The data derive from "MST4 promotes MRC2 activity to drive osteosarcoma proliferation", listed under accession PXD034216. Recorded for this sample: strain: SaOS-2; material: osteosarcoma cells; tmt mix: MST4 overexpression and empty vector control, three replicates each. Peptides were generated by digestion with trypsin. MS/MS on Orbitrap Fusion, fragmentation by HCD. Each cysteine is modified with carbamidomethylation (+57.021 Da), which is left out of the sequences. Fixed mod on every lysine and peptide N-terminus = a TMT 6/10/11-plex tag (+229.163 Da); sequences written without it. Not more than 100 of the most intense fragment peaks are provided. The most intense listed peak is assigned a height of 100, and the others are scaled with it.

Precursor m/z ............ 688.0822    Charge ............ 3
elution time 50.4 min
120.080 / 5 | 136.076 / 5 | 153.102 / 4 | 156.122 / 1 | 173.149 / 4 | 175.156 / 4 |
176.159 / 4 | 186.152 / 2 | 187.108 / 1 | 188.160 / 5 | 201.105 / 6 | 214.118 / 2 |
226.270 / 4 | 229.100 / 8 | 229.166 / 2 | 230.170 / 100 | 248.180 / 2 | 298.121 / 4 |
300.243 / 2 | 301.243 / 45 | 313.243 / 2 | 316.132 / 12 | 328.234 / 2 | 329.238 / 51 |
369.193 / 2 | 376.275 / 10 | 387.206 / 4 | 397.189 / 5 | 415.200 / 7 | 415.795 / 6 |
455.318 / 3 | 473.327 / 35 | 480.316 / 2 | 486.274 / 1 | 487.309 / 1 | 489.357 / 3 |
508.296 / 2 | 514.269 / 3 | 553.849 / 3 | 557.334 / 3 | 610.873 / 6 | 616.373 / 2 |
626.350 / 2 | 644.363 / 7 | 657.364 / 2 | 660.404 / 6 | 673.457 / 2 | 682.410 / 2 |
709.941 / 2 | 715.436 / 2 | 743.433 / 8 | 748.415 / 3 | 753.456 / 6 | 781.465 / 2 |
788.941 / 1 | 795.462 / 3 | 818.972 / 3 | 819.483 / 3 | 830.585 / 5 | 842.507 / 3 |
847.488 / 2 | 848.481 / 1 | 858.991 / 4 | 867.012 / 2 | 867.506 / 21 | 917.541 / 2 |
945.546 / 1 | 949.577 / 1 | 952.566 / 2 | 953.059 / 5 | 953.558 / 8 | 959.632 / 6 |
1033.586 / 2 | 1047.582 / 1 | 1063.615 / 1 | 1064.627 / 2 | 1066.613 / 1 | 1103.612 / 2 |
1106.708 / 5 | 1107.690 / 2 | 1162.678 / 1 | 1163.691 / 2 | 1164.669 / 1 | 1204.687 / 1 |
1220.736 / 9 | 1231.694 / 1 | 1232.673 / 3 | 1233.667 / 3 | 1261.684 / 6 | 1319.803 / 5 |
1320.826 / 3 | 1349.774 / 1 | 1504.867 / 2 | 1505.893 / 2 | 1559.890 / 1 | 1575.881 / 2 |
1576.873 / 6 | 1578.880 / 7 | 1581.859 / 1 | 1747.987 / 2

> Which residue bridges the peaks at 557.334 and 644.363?
A difference of 87.029 is observed; it matches serine (S), residue mass 87.032.

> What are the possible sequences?
#1 VPMSVVNFEKPK, probability 99%

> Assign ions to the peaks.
{"120.080": "imm F", "187.108": "SV internal", "201.105": "PM-CO internal", "214.118": "VN internal", "229.100": "PM internal", "230.170": "tag ion", "298.121": "PMS-H2O internal", "301.243": "a1+", "316.132": "PMS internal", "329.238": "b1+", "376.275": "y1+", "415.200": "PMSV internal", "415.795": "y3++", "455.318": "y2-H2O+", "473.327": "y2+", "480.316": "y4++", "487.309": "EK internal", "514.269": "PMSVV internal", "553.849": "y5++", "557.334": "b3+", "610.873": "y6++", "626.350": "b4-H2O+", "644.363": "b4+", "660.404": "y7++", "682.410": "precursor-NH3+++", "709.941": "y8++", "715.436": "a5+", "743.433": "b5+", "748.415": "NFEK internal", "753.456": "y9++", "795.462": "b10++", "818.972": "y10++", "830.585": "y3+", "842.507": "b6+", "858.991": "y11-NH3++", "867.506": "y11++", "959.632": "y4+", "1103.612": "b8+", "1106.708": "y5+", "1220.736": "y6+", "1319.803": "y7+", "1505.893": "y9+"}

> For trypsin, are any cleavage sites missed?
None.

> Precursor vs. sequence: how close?
theoretical_mz=688.0828; error=-0.8 ppm.